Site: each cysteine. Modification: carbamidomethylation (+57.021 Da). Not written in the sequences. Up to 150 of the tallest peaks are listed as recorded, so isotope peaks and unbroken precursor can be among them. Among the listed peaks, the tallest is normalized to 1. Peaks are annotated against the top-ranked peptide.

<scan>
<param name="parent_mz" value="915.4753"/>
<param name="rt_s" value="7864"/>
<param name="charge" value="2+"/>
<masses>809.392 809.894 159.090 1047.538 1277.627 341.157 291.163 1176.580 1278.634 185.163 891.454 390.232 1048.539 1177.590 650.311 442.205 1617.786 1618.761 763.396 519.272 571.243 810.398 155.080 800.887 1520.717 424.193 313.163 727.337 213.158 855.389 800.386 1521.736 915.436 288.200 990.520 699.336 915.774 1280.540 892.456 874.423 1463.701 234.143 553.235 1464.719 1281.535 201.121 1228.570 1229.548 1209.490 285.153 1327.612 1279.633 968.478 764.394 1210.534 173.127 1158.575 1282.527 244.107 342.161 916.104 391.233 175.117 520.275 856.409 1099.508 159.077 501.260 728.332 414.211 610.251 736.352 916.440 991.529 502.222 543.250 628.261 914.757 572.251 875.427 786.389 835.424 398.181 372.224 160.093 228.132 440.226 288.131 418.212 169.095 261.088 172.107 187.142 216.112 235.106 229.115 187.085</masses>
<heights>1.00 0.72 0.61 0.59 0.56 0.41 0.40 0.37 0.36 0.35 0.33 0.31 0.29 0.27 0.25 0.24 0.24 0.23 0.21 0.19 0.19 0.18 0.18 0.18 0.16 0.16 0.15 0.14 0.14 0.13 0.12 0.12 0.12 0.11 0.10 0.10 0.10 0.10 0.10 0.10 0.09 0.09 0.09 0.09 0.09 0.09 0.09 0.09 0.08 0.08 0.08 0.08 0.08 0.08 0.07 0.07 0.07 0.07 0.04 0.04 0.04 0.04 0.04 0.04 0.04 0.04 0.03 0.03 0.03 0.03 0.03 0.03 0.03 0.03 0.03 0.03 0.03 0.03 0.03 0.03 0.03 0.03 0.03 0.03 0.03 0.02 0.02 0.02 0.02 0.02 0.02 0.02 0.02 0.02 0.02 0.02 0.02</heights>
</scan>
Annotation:
| m/z | ion |
|---|---|
| 234.143 | y2 +SK |
| 291.163 | y3 +G |
| 390.232 | y4 +V |
| 519.272 | y5 +E |
| 650.311 | y6 +M |
| 763.396 | y7 +L |
| 891.454 | y8 +Q |
| 990.520 | y9 +V |
| 1047.538 | y10 +G |
| 1176.580 | y11 +E |
| 1277.627 | y12 +T |
| 1463.701 | y13 +W |
| 1520.717 | y14 +G |
| 1617.786 | y15 +P |
| 809.392 | y15++ |
| 213.158 | b2 +VI |
| 372.224 | y4-H2O |
| 501.260 | y5-H2O |
| 874.423 | y8-NH3 |
| 1158.575 | y11-H2O |
| 800.386 | y15-H2O++ |
| 185.163 | a2 |
| 155.080 | PG internal |
| 201.121 | EV-CO internal |
| 216.112 | GW-CO internal |
| 228.132 | VQ internal |
| 229.115 | EV internal |
| 244.107 | GW internal |
| 261.088 | ME internal |
| 285.153 | GVQ internal |
| 288.131 | WT internal |
| 341.157 | PGW internal |
| 442.205 | PGWT internal |
| 571.243 | PGWTE internal |
| 159.090 | Imm-W |
| 160.093 | Imm-W M+1 |
| 342.161 | PGW internal M+1 |
| 391.233 | y4 M+1 |
| 520.275 | y5 M+1 |
| 572.251 | PGWTE internal M+1 |
| 764.394 | y7 M+1 |
| 800.887 | y15-H2O++ M+1 |
| 809.894 | y15++ M+1 |
| 810.398 | y15++ M+2 |
| 875.427 | y8-NH3 M+1 |
| 892.456 | y8 M+1 |
| 991.529 | y9 M+1 |
| 1048.539 | y10 M+1 |
| 1177.590 | y11 M+1 |
| 1278.634 | y12 M+1 |
| 1279.633 | y12 M+2 |
Match: VIPGWTEGVQLMEVGSK, 0.99
Calculated monoisotopic mass: 1828.9393 Da
Mass error: -1.8 ppm
Share of listed intensity explained: 77%
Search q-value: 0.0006
Residues whose order the peaks leave open: V1-I2, S16-K17

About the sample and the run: The proteins underwent trypsin digestion. Measurements were performed with Q Exactive as the instrument.